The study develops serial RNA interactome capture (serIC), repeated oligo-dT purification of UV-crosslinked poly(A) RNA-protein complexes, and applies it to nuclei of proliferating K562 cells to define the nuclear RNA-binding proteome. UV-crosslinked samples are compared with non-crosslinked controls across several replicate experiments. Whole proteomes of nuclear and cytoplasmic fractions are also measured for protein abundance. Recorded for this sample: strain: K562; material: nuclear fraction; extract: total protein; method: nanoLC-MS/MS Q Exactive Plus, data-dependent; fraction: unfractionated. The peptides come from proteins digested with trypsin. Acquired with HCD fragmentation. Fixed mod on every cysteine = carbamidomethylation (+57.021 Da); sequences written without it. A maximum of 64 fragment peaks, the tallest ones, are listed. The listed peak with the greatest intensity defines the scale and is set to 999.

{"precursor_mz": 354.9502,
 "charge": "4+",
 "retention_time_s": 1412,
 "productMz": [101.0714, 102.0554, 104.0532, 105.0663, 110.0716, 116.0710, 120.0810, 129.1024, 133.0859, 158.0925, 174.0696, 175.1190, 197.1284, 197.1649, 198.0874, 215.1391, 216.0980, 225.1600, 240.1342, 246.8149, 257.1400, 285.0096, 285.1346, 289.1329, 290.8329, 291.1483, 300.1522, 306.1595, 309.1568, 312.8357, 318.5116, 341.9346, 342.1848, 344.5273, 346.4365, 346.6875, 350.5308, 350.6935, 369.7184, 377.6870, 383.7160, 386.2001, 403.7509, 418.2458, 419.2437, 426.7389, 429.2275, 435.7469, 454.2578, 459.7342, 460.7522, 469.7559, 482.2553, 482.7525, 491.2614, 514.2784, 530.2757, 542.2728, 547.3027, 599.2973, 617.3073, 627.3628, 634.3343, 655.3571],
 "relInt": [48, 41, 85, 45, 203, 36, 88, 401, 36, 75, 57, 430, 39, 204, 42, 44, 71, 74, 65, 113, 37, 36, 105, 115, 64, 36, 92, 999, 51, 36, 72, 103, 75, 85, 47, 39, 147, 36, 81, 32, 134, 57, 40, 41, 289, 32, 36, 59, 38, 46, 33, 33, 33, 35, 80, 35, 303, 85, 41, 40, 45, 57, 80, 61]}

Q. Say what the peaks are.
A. 175.1190 y1+ | 306.1595 y2+ | 419.2437 y3+ | 547.3027 y4+ | 634.3343 y5+ | 386.2001 y6++ | 459.7342 y7++ | 435.7469 b7++ | 290.8329 b7+++ | 158.0925 y1-NH3+ | 289.1329 y2-NH3+ | 530.2757 y4-NH3+ | 617.3073 y5-NH3+ | 309.1568 y5-NH3++ | 377.6870 y6-NH3++ | 225.1600 b2-NH3+ | 383.7160 b6-NH3++ | 426.7389 b7-H2O++ | 491.2614 b8-NH3++ | 350.6935 parent-NH3++++ | 198.0874 int. SQ-H2O | 216.0980 int. SQ | 257.1400 int. FH-CO | 285.1346 int. FH | 542.2728 int. EKFH | 101.0714 imm. Q | 102.0554 imm. E | 104.0532 imm. M | 110.0716 imm. H | 120.0810 imm. F

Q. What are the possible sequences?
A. KIEKFHSQLMR
Estimated probability: 0.99

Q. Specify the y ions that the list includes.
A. y1, y2, y3, y4, y5, y6 and y7.

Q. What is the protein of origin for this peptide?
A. Signal recognition particle 9 kDa protein (SRP9, P49458), residues 61 to 71.

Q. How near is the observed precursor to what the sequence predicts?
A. We calculate m/z 354.9500, so the error is +0.7 ppm.

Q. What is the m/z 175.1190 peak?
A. Peak m/z 175.1190 -> y1+: the last residue (R), charge 1+.